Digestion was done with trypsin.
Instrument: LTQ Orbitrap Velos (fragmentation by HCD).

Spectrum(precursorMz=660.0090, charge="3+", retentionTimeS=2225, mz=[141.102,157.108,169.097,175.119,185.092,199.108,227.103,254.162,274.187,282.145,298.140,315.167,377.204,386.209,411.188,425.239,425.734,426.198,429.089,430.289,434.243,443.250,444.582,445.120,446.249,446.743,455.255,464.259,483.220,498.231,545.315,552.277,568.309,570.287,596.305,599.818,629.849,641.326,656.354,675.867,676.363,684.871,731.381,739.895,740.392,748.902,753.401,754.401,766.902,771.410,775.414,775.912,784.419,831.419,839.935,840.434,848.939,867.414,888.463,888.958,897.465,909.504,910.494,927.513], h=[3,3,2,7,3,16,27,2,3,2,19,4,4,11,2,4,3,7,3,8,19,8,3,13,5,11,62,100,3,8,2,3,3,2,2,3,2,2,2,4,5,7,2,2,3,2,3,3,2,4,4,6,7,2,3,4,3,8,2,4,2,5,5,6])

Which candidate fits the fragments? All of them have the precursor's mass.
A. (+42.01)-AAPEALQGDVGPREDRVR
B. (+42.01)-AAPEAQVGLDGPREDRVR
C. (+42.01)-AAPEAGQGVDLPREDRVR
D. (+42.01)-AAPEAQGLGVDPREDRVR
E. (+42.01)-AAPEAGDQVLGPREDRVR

D: (+42.01)-AAPEAQGLGVDPREDRVR. Ion matches (b and y): 14 for A, 14 for B, 14 for C, 16 for D and 13 for E.

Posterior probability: 99%
Annotation: y1 = 175.12, y2 = 274.19, y3 = 430.29, y4 = 545.32, y7 = 927.51, y7^2 = 464.26, y10^2 = 599.82, y11^2 = 656.35, y12^2 = 684.87, y13^2 = 748.90, y14^2 = 784.42, y15^2 = 848.94, y16^2 = 897.47, b2 = 185.09, b3 = 282.15, b4 = 411.19, y1-18 = 157.11, y7-18 = 909.50, y7-17 = 910.49, y7-18^2 = 455.26, y12-18^2 = 675.87, y12-17^2 = 676.36, y13-18^2 = 739.90, y13-17^2 = 740.39, y14-18^2 = 775.41, y14-17^2 = 775.91, y15-18^2 = 839.94, y15-17^2 = 840.43, y16-18^2 = 888.46, y16-17^2 = 888.96, internal AP-28 = 141.10, internal AP = 169.10, internal PE-28 = 199.11, internal PE = 227.10, internal PR = 254.16, internal APE = 298.14, internal PEAQ = 426.20, internal PEAQG = 483.22, internal DPRE = 498.23, internal PEAQGL = 596.31, internal PREDRV = 753.40